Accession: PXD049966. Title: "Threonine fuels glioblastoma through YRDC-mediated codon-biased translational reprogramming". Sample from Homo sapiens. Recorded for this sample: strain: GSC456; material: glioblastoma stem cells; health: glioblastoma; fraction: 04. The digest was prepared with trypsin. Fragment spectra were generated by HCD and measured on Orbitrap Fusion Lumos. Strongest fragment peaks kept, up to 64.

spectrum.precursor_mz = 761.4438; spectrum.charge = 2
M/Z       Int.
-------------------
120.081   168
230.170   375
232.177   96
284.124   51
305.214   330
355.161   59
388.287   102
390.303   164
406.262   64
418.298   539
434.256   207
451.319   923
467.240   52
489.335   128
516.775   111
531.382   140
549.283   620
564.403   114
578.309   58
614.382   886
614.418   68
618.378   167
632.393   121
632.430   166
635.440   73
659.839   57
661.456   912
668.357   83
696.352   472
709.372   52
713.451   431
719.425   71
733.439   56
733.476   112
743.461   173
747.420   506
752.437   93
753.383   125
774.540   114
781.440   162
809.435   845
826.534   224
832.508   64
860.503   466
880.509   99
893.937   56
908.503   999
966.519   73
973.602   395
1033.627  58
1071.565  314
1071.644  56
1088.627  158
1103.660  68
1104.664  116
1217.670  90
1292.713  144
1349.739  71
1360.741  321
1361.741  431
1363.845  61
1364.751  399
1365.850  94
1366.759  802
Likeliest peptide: [+304.2071]-EDFLVYK[+304.2071] (very strong, 99%)
Molecular formula: C60[13C]14H114N10[15N]4O19
Precursor mass error: -0.3 ppm
Explained intensity: 48%
Cleavages seen: 6 of 6
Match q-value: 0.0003
From protein: Golgi integral membrane protein 4 (GOLIM4, O00461)
Location: 87-93
Observed mass: 1520.873 Da
Assigned peaks:
ion	m/z
y1	451.32
y2	614.38
y3	713.45
y4	826.53
y5	973.60
y6	1088.63
b1	434.26
b2	549.28
b3	696.35
b4	809.44
b5	908.50
b6	1071.57
a1	406.26
a3	668.36
a4	781.44
a5	880.51
prec-H2O++	752.44
F immonium	120.08
tag ion	305.21
Apparently also in the isolation window: [+304.2071]-LAEEIPLK[+304.2071] (2+, m/z 760.98): b2 489.34, y2 564.40, b3 618.38, y3 661.46, b4 747.42, y4 774.54, b5 860.50, y7 1103.66